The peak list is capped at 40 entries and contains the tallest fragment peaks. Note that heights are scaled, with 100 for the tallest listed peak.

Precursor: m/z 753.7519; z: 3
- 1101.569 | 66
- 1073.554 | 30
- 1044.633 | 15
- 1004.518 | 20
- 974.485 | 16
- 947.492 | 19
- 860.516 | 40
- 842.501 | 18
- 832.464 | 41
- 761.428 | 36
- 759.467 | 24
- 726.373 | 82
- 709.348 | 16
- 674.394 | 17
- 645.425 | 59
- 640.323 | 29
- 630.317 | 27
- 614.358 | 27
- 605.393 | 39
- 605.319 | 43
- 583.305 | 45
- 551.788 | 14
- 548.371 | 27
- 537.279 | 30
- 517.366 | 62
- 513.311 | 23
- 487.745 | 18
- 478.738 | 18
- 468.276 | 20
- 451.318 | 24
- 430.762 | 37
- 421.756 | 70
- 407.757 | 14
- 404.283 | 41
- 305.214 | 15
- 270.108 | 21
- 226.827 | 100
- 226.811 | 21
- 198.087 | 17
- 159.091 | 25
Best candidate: (+304.21)-VIQNTLANPGDAFTGPLAR 99%
Calculated mass: 2258.2344 Da; Precursor mass error: -0.2 ppm; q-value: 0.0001; Protein: DUF2520 domain-containing protein (B9G79_01715, A0A1Z3N4H2); Order not shown by the fragments: L6-A7, G15-R19
Fragment ions:
- 1101.569 | 66 [y11]
- 1073.554 | 30 [none]
- 1044.633 | 15 [b7]
- 1004.518 | 20 [y10]
- 974.485 | 16 [none]
- 947.492 | 19 [y9]
- 860.516 | 40 [b5]
- 842.501 | 18 [b5-H2O]
- 832.464 | 41 [y8]
- 761.428 | 36 [y7]
- 759.467 | 24 [b4]
- 726.373 | 82 [none]
- 709.348 | 16 [none]
- 674.394 | 17 [none]
- 645.425 | 59 [b3]
- 640.323 | 29 [none]
- 630.317 | 27 [none]
- 614.358 | 27 [y6]
- 605.393 | 39 [none]
- 605.319 | 43 [none]
- 583.305 | 45 [none]
- 551.788 | 14 [none]
- 548.371 | 27 [none]
- 537.279 | 30 [none]
- 517.366 | 62 [b2]
- 513.311 | 23 [y5]
- 487.745 | 18 [none]
- 478.738 | 18 [none]
- 468.276 | 20 [none]
- 451.318 | 24 [none]
- 430.762 | 37 [none]
- 421.756 | 70 [none]
- 407.757 | 14 [none]
- 404.283 | 41 [b1]
- 305.214 | 15 [whole tag]
- 270.108 | 21 [internal-PGD]
- 226.827 | 100 [none]
- 226.811 | 21 [none]
- 198.087 | 17 [none]
- 159.091 | 25 [none]

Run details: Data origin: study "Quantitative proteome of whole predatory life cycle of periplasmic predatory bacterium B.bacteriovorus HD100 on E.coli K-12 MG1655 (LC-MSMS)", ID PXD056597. The sample material stems from Bdellovibrio bacteriovorus HD100. Conditions of this sample: strain: HD100 and K-12 MG1655; material: cell pellet; genotype: wild type; medium: Ca/HEPES buffer. Proteins were digested with trypsin. Instrument | Orbitrap Fusion Lumos.